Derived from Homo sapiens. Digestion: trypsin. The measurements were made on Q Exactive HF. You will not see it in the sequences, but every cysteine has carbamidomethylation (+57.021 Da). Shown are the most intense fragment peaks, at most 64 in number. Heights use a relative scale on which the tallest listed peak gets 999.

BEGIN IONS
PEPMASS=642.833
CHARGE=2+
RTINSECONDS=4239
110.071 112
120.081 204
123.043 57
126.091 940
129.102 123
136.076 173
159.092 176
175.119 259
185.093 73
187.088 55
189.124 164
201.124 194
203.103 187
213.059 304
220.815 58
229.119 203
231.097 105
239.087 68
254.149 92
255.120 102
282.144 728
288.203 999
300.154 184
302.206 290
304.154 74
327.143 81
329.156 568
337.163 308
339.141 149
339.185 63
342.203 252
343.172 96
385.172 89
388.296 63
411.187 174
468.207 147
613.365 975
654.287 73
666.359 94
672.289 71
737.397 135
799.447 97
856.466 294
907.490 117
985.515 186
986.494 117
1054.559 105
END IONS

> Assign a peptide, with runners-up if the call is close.
EK[Acetyl]EGWPLDIR, very high

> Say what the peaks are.
y2 (288.203), y5 (613.365), imm(K(ac)-NH3) (126.091), b2-H2O (282.144), y7 (856.466), y1 (175.119), internal-LDI (342.203), internal-LD (229.119), internal-LD-CO (201.124), y8 (985.515), b2 (300.154), imm(W) (159.092), b3-H2O (411.187), b4-H2O (468.207), y6 (799.447), b6^2 (385.172), b5-H2O (654.287), b5 (672.289)

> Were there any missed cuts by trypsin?
Missed cleavages: none.

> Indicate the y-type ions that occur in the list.
y1, y2, y5, y6, y7 and y8.